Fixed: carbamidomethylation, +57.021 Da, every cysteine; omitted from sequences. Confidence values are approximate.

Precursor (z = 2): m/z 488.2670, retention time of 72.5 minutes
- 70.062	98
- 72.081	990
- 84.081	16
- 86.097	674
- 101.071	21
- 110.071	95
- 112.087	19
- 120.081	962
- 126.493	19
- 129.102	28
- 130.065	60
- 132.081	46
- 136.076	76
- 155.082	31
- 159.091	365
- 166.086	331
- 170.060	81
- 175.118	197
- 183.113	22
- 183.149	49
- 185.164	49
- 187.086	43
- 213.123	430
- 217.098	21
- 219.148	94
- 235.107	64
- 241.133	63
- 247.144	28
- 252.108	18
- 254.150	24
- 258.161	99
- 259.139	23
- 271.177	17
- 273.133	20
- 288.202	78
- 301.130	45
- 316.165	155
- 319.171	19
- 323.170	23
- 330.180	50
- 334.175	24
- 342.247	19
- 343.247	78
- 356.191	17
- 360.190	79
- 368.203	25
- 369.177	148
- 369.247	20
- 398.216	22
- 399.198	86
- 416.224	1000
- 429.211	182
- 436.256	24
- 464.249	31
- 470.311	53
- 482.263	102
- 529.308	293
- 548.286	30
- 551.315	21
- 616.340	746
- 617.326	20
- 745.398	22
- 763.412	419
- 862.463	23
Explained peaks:
175.118  y1
319.171  y3
416.224  y4
529.308  y5
616.340  y6
763.412  y7
213.123  b2
360.190  b3
398.216  y4-H2O
399.198  y4-NH3
745.398  y7-H2O
429.211  b4-H2O
217.098  int FS-H2O
219.148  int VF-CO
235.107  int FS
247.144  int VF
316.165  int VFS-H2O
334.175  int VFS
72.081  imm V
86.097  imm L/I
112.087  imm R-NH3
120.081  imm F
Suggested sequence: [+42.0106]-AVFSLPSGR
Certainty: 99%
Alternatives: n/a
Modified residues: acetylation on the N-terminus
Theoretical neutral mass: 974.5185 Da
Source protein: AB hydrolase-1 domain-containing protein (SMACR_04114, A0A8S8ZHP4)
Residues: 2-10
Neutral mass: 974.519 Da
Residues whose order the peaks leave open: A1-V2, S7-G8

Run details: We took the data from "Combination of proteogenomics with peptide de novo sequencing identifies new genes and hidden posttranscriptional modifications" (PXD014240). The sample material stems from Sordaria macrospora. Conditions of this sample: strain: R19027 (wild type); genotype: wild type; genome: PRJNA391581; material: mycelium; time: 7 days; medium: BMM liquid medium; method: trypsin digestion, pH 8. The peptides result from digestion with trypsin.